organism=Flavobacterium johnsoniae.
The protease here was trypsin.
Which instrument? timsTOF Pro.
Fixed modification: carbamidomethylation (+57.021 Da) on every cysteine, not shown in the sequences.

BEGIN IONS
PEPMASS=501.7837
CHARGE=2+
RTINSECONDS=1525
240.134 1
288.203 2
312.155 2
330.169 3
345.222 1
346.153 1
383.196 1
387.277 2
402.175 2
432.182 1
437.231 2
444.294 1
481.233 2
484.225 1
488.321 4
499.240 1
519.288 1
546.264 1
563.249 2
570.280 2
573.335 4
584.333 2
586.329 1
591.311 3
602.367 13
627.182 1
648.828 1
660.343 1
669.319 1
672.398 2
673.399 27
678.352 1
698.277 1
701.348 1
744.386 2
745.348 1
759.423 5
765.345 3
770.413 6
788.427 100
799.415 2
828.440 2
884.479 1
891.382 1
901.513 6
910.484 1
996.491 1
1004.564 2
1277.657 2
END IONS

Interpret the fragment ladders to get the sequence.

The 2+ precursor ion, m/z 501.7837, has neutral mass 1001.553 Da.

y series, read from the C-terminus, starting from water plus a proton (19.018):
y2 288.203: +269.185 = possibly L/I + R (order not shown)
y3 387.277: +99.074 = V
y4 488.321: +101.044 = T
y5 602.367: +114.046 = N
y6 673.399: +71.032 = A
y7 788.427: +115.028 = D
y8 901.513: +113.086 = L/I
Gap from the last y ion to MH+: 101.05 = T

b series, reading in from the N-terminus, initial value a proton (1.007):
b 330.169: +329.162 = unidentified residues
b 828.440: +498.271 = unidentified residues
The whole peptide (MH+ - H2O) lies 156.11 above the last b ion, matching R

The complement of y 288.203 lies 113.08 from b 828.440: L/I

Record: peptide TLDANTVIR, matched; mass 1001.551 Da, calculated. Caveat: nothing in these steps tells L from I.

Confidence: confident, 99%
Peak annotations:
- 288.203: y2
- 387.277: y3
- 488.321: y4
- 602.367: y5
- 673.399: y6
- 788.427: y7
- 901.513: y8
- 330.169: b3
- 828.440: b8
- 770.413: y7-H2O
- 884.479: y8-NH3
- 312.155: b3-H2O
- 383.196: b4-H2O